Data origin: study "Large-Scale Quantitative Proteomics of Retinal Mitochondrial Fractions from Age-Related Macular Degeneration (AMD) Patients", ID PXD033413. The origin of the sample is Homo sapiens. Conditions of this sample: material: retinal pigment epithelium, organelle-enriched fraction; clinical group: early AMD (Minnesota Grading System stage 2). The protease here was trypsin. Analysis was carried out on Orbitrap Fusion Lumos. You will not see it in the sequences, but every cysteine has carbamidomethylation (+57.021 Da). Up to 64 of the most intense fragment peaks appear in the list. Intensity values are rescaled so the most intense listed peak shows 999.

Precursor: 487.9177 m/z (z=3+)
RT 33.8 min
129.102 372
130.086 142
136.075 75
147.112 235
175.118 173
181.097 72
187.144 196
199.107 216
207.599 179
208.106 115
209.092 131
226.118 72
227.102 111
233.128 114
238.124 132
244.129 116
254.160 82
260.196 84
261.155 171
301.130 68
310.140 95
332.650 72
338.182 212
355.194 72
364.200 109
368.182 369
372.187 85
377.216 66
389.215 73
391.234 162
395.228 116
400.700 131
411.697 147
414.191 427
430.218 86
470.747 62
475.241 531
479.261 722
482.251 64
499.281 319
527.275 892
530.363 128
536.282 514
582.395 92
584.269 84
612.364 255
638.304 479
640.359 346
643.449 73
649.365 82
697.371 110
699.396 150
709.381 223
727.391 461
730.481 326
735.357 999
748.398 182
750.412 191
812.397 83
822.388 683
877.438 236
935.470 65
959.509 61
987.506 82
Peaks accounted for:
y1: 175.118
y2: 338.182
y3: 475.241
y3²⁺: 238.124
y4: 638.304
y5: 735.357
y5²⁺: 368.182
y6: 822.388
y6²⁺: 411.697
y7: 935.470
b2: 254.160
b3: 414.191
b3²⁺: 207.599
b4: 527.275
b5: 640.359
b6: 727.391
b6²⁺: 364.200
b8: 987.506
b6-H2O: 709.381
b6-H2O²⁺: 355.194
a4: 499.281
a5: 612.364
a6: 699.396
a8: 959.509
YH internal: 301.130
imm Y: 136.075
Candidate: RPCLISPYHYR
Reliability: confident, 99%
Modifications: only the fixed ones
Elemental formula: C66H100N20O16S
Calculated mass: 1460.7347 Da
Error: -2.3 ppm
Explained intensity: 56%
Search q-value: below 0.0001
Source protein: Lipase maturation factor 1 (LMF1, Q96S06)
Position in protein: 451-461
Residues the ladder does not order: R1-P2
Another precursor seems to contribute: SGVSLAALKK (2+), giving y1 147.112, b3 244.129, y5 530.363, y6 643.449, y7 730.481